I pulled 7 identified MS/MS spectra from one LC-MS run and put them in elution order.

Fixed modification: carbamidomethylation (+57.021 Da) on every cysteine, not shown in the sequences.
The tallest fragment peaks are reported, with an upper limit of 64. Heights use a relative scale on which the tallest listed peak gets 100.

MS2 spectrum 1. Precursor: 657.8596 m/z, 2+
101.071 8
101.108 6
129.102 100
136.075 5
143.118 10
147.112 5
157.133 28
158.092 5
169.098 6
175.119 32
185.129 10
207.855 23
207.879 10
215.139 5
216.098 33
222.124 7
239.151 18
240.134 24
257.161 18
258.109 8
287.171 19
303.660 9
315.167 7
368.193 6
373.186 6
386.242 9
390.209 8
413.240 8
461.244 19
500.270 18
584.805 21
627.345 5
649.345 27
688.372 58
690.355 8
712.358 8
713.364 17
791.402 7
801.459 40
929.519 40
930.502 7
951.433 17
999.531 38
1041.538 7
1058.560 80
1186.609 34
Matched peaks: 101.07 immonium Q, 101.11 a1, 157.13 internal-LA-CO, 158.09 y1-NH3, 175.12 y1, 185.13 internal-LA, 216.10 internal-ASG, 239.15 b2-H2O, 240.13 b2-NH3, 257.16 b2, 258.11 internal-QE, 368.19 b3-H2O, 373.19 y4-NH3, 390.21 y4, 461.24 y5, 584.81 y11-H2O²⁺, 627.35 b5, 649.35 precursor-NH3²⁺, 688.37 y7, 801.46 y8, 929.52 y9, 1041.54 y10-NH3, 1058.56 y10, 1186.61 y11
Assignment: KQEQINLASGAR [99%]
Share of listed intensity explained: 61%

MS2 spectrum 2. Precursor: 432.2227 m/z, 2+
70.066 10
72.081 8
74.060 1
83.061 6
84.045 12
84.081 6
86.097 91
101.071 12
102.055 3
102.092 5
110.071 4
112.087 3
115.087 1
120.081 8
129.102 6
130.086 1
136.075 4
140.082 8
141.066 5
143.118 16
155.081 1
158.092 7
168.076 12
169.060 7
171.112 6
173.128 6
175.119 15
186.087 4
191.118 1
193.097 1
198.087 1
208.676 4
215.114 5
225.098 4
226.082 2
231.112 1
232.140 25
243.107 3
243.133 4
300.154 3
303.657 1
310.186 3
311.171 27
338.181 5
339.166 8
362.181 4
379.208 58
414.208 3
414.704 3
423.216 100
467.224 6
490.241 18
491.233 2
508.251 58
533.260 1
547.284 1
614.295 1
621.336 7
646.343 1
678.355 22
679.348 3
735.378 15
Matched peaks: 84.05 immonium E-H2O, 86.10 immonium L/I, 101.07 a1, 102.06 immonium E, 112.09 immonium R-NH3, 120.08 immonium F, 143.12 internal-GL-CO, 158.09 a2, 168.08 b2-H2O, 169.06 b2-NH3, 171.11 internal-GL, 175.12 y1, 186.09 b2, 215.11 a3, 225.10 b3-H2O, 226.08 b3-NH3, 232.14 y2, 243.11 b3, 243.13 internal-LE, 300.15 internal-GLE, 311.17 y5²⁺, 338.18 b4-H2O, 339.17 b4-NH3, 362.18 y3-NH3, 379.21 y3, 423.22 precursor-H2O²⁺, 467.22 b5-H2O, 490.24 y4-H2O, 508.25 y4, 614.30 b6-H2O, 621.34 y5, 678.36 y6, 735.38 y7
Assignment: QGGLEFGR [99%]
Share of listed intensity explained: 85%

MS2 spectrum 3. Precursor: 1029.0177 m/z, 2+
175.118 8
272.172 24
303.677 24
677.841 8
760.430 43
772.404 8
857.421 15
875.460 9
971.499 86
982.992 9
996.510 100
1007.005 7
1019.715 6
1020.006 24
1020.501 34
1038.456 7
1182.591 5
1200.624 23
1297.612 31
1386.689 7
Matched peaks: 175.12 y1, 760.43 y7, 857.42 b8, 875.46 y8, 971.50 y18²⁺, 1020.01 precursor-H2O²⁺, 1020.50 precursor-NH3²⁺, 1182.59 b11, 1200.62 y11, 1297.61 b12, 1386.69 y13
Assignment: DTQLGRGEPVEDSAQVISR [90%]
Share of listed intensity explained: 60%

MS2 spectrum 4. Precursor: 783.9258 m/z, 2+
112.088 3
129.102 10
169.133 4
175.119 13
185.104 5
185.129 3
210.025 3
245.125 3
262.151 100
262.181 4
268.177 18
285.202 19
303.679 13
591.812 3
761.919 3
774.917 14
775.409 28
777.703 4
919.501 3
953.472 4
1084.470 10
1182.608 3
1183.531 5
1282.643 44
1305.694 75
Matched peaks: 112.09 immonium R-NH3, 175.12 y1, 245.13 y2-NH3, 262.15 y2, 268.18 b2-NH3, 285.20 b2, 774.92 precursor-H2O²⁺, 775.41 precursor-NH3²⁺, 1282.64 y11, 1305.69 b11
Assignment: KRPFYNIVATDSR [90%]
Share of listed intensity explained: 81%

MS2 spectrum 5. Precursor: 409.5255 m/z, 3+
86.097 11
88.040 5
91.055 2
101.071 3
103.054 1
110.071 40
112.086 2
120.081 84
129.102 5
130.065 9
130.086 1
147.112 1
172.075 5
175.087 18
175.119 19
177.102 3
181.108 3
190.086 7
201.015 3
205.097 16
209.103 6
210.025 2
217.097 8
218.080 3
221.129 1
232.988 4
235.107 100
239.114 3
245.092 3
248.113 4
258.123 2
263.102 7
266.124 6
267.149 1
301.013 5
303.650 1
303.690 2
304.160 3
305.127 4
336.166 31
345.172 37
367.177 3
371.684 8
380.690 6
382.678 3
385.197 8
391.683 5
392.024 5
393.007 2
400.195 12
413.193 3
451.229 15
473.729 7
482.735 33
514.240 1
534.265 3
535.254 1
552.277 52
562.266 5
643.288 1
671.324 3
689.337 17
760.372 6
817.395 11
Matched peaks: 88.04 a1, 110.07 immonium H, 112.09 immonium R-NH3, 120.08 immonium F, 175.12 y1, 177.10 internal-FG-CO, 181.11 internal-AH-CO, 205.10 internal-FG, 209.10 internal-AH, 235.11 a2, 239.11 internal-HT, 245.09 b2-H2O, 263.10 b2, 266.12 internal-GAH, 304.16 y2, 336.17 y5-H2O²⁺, 345.17 y5²⁺, 371.68 y6-H2O²⁺, 380.69 y6²⁺, 400.20 y7-H2O²⁺, 413.19 internal-FGAH, 451.23 y3, 473.73 y8-H2O²⁺, 482.74 y8²⁺, 534.27 y4-H2O, 535.25 y4-NH3, 552.28 y4, 671.32 y5-H2O, 689.34 y5, 760.37 y6, 817.40 y7
Assignment: DFFGAHTFER [99%]
Share of listed intensity explained: 80%

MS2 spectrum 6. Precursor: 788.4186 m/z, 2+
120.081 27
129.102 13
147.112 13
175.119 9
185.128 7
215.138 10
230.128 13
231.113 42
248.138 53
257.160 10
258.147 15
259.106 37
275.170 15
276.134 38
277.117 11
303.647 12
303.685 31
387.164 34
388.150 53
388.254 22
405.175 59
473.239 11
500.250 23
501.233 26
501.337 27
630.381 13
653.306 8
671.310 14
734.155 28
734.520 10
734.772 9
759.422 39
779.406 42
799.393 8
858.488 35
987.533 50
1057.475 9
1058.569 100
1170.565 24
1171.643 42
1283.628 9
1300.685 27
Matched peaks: 120.08 immonium F, 129.10 y1-H2O, 147.11 y1, 185.13 internal-IA, 248.14 a2, 257.16 y2-H2O, 258.15 y2-NH3, 259.11 b2-NH3, 275.17 y2, 276.13 b2, 277.12 internal-FE, 387.16 b3-H2O, 388.15 b3-NH3, 388.25 y3, 405.18 b3, 500.25 b4-H2O, 501.23 b4-NH3, 501.34 y4, 630.38 y5, 759.42 y6, 779.41 precursor-H2O²⁺, 799.39 b7-H2O, 858.49 y7, 987.53 y8, 1057.48 b9-H2O, 1058.57 y9, 1170.57 b10-H2O, 1171.64 y10, 1300.69 y11
Assignment: QFEIAEVEELLQK [99%]
Share of listed intensity explained: 81%

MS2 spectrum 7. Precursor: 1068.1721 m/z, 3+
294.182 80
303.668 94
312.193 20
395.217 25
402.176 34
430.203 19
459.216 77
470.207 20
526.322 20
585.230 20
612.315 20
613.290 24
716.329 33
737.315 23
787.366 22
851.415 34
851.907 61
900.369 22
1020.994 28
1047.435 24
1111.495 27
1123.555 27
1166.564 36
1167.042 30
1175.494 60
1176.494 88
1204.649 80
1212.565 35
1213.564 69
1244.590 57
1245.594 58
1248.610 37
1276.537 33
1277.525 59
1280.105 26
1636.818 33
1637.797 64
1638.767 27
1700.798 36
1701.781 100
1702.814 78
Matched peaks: 395.22 y3-CH4SO, 459.22 y3, 716.33 b7, 737.32 y5, 900.37 y6, 1020.99 y18-NH3²⁺, 1047.44 y7, 1111.50 y9-CH4SO, 1175.49 y9, 1276.54 y10, 1636.82 y14-CH4SO, 1700.80 y14
Assignment: IDDGPFAGVSWQASAPLTLTGAFYYDHM(+15.99)R [90%]
Share of listed intensity explained: 24%

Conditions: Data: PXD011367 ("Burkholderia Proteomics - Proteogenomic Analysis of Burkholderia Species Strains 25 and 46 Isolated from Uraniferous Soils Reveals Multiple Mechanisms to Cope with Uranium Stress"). organism=Burkholderia sp. H5.7(2011). Recorded for this sample: strain: SRS-46; genome: SAMN08567954; material: cells; treatment: uranyl nitrate; dose: 1000 µM uranium; time: 1 day; medium: 4 M medium with 0.04% yeast extract. The digestion used trypsin. Instrument | Q Exactive.